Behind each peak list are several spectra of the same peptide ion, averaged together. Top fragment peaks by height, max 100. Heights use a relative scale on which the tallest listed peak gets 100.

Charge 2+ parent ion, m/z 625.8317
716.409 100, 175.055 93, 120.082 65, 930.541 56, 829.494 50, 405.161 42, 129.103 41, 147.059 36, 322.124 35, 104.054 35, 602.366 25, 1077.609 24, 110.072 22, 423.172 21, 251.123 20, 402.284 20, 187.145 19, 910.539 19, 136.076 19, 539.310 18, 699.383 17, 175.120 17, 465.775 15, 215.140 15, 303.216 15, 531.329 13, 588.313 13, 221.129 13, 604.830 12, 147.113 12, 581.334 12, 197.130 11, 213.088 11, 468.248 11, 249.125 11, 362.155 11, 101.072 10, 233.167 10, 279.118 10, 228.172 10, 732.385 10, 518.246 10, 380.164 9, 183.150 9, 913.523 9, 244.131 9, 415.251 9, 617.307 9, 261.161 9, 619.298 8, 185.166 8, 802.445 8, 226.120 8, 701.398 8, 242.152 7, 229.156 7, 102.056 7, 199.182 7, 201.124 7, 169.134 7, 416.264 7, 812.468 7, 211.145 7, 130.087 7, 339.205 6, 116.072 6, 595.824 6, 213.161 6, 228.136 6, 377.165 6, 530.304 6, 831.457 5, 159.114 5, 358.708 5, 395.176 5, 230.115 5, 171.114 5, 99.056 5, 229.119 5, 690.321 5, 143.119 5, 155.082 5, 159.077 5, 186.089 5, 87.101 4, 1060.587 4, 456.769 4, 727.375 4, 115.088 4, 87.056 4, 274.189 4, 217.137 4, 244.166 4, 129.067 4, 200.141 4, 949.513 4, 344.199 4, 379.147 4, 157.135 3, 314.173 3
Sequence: [+42.0106]-MFTINAEVRK (high)
Chemical formula: C55H91N15O16S; Matched intensity: 42%; Backbone bonds with an ion: 9 of 9; Organism: Escherichia coli
Labelled peaks:
immonium N 87.056
immonium E 102.056
immonium M 104.054
immonium F 120.082
y1-H2O 129.103
y1-NH3 130.087
y1 147.113
y2 303.216
y6++ 358.708
y3 402.284
y7++ 415.251
y8-H2O++ 456.769
y8++ 465.775
y9-H2O++ 530.304
y4 531.329
y9++ 539.310
y5 602.366
y6-NH3 699.383
y6 716.409
y7-NH3 812.468
y7 829.494
y8-NH3 913.523
y8 930.541
y9-NH3 1060.587
y9 1077.609

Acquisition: The sample derives from Escherichia coli. Note that fragmentation was by HCD.